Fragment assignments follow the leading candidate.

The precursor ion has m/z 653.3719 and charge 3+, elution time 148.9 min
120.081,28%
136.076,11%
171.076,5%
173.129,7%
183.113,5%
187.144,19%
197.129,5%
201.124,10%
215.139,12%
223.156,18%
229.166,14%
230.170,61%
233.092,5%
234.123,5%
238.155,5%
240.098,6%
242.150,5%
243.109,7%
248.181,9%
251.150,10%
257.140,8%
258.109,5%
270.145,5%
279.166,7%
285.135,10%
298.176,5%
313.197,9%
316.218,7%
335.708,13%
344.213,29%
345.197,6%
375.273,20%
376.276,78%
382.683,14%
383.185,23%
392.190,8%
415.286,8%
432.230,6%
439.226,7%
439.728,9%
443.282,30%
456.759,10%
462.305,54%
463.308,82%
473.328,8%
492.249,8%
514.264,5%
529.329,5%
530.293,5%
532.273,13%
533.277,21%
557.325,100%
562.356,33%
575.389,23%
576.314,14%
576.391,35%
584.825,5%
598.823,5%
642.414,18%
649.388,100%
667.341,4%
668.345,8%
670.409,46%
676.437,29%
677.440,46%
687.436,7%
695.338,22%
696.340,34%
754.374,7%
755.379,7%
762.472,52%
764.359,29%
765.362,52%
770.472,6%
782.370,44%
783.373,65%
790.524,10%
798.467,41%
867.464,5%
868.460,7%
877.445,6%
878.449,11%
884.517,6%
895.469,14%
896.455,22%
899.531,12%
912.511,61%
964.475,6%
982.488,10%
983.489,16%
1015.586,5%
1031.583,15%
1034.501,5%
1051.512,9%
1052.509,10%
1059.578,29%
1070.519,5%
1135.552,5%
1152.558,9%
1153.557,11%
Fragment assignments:
376.276: y1 +K[TMT6plex]
562.356: y2 +W
649.388: y3 +S
762.472: y4 +I
899.531: y5 +H
344.213: b1 +[TMT6plex]-N
443.282: b2 +V
557.325: b3 +N
670.409: b4 +I
798.467: b5 +Q
912.511: b6 +N
1059.578: b7 +F
598.823: b8^2 +H
316.218: a1
415.286: a2
529.329: a3
642.414: a4
770.472: a5
884.517: a6
1031.583: a7
120.081: imm(F)
230.170: whole tag
Candidate sequences:
* [TMT6plex]-NVNIQNFHISWK[TMT6plex] (0.99)
Monoisotopic mass: 1957.0940 Da | Error: -0.0 ppm | Bonds covered: 11 of 11 | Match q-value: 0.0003

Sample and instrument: Species: Homo sapiens. Sample details: material: lung tissue; clinical group: never-smoker lung adenocarcinoma without EGFR or ALK alteration; extract: tryptic peptides, high-pH reversed-phase fraction, global proteome; fraction: 6. Enzyme: trypsin. The mass spectrometer used was Q Exactive, with HCD as the fragmentation method.